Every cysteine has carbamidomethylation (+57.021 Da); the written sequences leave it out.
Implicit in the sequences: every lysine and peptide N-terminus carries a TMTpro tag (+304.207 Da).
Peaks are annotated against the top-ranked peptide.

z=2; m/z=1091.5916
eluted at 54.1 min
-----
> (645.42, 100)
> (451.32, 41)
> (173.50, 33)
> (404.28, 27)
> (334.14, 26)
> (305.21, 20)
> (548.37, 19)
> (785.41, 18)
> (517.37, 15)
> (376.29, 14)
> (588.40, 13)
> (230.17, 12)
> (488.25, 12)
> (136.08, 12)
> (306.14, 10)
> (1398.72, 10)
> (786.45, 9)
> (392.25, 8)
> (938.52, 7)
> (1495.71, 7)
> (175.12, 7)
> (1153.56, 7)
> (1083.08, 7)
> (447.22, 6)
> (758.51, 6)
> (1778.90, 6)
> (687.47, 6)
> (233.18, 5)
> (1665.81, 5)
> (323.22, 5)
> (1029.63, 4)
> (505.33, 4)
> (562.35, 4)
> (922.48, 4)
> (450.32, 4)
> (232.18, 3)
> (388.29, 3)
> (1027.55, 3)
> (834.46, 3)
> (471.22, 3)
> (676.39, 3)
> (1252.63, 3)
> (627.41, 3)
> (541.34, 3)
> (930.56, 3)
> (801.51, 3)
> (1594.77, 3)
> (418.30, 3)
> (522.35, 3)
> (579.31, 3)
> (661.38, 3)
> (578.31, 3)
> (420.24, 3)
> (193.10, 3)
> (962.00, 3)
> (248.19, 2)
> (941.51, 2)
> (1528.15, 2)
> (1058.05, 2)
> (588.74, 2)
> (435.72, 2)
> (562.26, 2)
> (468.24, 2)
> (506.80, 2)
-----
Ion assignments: 175.12 = y1 +R, 488.25 = y4 +PSE, 785.41 = y7 +PSL, 922.48 = y8 +H, 1153.56 = y11 +GSS, 1252.63 = y12 +V, 1495.71 = y14 +NE, 1594.77 = y15 +V, 1665.81 = y16 +A, 1778.90 = y17 +I, 404.28 = b1 +V, 517.37 = b2 +I, 588.40 = b3 +A, 687.47 = b4 +V, 801.51 = b5 +N, 930.56 = b6 +E, 1029.63 = b7 +V, 471.22 = y4-NH3, 376.29 = a1, 1083.08 = precursor-NH3++, 305.21 = intact tag
Interpretation: VIAVNEVGSSHPSLPSER
ID confidence: high, 99%
Competing matches: n/a
Chemical formula: C88[13C]7H157N25[15N]2O31
Precursor mass error: -1.3 ppm
Matched intensity: 32%
Protein: Neurofascin (Nfasc, P97685)
Protein positions: 702-719
Taxon: Rattus norvegicus
Precursor neutral mass: 2181.169 Da

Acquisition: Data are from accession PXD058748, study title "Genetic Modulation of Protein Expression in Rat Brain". Derived from Rattus norvegicus. Sample details: material: whole brain. Cleavage enzyme: trypsin. The instrument in this experiment was Orbitrap Fusion; ions were fragmented by HCD.